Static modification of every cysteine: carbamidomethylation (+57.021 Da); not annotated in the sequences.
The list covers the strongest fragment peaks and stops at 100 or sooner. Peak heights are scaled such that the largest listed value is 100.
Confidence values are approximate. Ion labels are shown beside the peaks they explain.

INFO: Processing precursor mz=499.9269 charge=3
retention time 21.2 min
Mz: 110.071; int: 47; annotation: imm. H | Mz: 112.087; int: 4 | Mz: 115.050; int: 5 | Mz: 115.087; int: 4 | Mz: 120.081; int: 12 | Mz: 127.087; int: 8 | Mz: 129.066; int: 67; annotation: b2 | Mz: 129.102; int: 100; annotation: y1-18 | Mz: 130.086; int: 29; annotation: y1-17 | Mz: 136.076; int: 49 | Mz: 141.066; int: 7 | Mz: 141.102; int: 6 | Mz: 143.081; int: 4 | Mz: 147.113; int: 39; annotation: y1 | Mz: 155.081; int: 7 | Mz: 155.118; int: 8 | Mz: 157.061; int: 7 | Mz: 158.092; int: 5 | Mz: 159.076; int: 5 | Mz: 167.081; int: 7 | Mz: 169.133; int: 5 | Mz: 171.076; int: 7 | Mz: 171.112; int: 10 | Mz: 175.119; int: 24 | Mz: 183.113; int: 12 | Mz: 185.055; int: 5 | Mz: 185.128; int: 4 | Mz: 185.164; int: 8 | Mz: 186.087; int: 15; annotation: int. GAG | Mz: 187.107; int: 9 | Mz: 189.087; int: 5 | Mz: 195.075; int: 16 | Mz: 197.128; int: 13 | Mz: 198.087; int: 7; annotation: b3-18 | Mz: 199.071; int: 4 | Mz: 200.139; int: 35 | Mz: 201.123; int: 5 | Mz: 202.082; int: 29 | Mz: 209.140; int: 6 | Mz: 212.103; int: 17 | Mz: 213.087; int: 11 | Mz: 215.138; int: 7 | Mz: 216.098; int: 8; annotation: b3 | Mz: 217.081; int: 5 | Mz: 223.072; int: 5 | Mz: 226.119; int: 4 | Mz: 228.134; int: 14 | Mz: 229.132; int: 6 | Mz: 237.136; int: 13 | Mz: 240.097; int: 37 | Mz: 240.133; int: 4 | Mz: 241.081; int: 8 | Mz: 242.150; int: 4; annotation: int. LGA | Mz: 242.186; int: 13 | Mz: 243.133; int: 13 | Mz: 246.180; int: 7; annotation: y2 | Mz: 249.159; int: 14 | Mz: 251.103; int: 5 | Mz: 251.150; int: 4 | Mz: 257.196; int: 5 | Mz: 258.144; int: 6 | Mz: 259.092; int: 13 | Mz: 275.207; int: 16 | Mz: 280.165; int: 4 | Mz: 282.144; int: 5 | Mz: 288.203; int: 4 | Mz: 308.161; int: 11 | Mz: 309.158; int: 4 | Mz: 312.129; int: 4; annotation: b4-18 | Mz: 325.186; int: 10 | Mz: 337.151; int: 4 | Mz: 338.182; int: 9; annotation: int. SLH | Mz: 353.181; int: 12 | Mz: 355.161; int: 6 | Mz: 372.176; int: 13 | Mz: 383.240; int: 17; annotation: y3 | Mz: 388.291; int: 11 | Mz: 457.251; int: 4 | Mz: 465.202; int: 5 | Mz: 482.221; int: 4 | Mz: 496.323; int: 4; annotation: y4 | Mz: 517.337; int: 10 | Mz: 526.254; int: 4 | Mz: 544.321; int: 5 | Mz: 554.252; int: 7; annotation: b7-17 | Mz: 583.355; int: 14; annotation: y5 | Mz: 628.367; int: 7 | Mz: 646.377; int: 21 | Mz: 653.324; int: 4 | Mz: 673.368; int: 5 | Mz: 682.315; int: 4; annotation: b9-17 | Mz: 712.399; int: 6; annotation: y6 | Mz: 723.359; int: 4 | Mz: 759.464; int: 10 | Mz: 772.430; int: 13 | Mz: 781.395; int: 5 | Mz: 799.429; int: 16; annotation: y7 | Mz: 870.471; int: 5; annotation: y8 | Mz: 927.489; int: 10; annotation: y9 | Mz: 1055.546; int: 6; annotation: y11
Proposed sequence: GASNLGAGASESLHVK (0.99)
Calculated mass: 1496.7583 Da
Precursor mass error: +0.4 ppm
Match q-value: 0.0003
Observed mass: 1496.759 Da
Order not shown by the fragments: G1-A2, N4-L5, G6-A7

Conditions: The proteins underwent trypsin digestion. Fragmentation used: HCD.